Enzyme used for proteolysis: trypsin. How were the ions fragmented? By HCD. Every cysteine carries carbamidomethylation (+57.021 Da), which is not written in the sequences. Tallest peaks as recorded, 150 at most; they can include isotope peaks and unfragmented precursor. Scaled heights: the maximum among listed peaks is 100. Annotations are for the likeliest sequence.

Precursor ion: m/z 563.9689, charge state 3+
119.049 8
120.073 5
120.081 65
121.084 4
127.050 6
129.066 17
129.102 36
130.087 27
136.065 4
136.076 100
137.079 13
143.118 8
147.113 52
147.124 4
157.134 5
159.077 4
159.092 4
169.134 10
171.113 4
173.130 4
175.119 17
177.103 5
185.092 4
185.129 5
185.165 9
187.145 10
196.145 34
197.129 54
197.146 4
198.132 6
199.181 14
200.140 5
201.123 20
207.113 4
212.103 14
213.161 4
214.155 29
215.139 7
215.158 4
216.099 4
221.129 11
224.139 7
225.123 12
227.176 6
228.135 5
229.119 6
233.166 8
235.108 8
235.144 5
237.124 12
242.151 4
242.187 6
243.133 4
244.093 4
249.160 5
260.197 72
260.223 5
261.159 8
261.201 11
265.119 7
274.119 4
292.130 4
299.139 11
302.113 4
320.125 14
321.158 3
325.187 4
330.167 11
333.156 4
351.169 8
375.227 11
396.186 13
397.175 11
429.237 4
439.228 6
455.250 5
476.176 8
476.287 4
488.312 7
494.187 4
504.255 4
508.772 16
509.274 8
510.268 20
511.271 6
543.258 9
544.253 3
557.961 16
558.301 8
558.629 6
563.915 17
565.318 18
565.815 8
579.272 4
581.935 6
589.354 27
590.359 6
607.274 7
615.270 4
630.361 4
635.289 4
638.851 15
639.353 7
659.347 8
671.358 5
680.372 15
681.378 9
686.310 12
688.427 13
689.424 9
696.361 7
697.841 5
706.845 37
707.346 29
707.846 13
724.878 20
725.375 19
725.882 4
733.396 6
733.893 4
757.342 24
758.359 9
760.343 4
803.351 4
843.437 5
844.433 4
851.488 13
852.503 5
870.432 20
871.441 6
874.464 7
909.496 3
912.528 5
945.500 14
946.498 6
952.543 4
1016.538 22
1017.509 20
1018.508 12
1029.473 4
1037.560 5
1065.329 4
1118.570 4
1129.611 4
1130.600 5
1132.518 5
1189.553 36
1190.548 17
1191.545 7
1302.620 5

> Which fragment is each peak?
260.197 y2; 120.081 Imm-F; 147.113 y1; 706.845 b13-H2O++; 129.102 y1-H2O; 707.346 b13-H2O++ iso1; 214.155 a2; 130.087 y1-NH3; 1016.538 y9; 724.878 y13++; 725.375 y13++ iso1; 557.961 p-H2O+++; 508.772 y9++; 638.851 y11++; 945.500 y8; 320.125 internal-GDF; 396.186 b4-H2O; 707.846 b13-H2O++ iso2; 225.123 b2-NH3; 375.227 y3; 261.201 y2 iso1; 397.175 b4-NH3; 543.258 b5-H2O; 509.274 y9++ iso1; 558.301 p-H2O+++ iso1; 224.139 b2-H2O; 696.361 y12++; 639.353 y11++ iso1; 874.464 y7; 242.187 y2-H2O; 946.498 y8 iso1; 1129.611 y10; 242.151 b2; 121.084 Imm-F iso1; 725.882 y13++ iso2; 215.158 a2 iso1

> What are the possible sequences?
QIGDFLAAVRDEDLK
How sure: 0.99
Runners-up: none in contention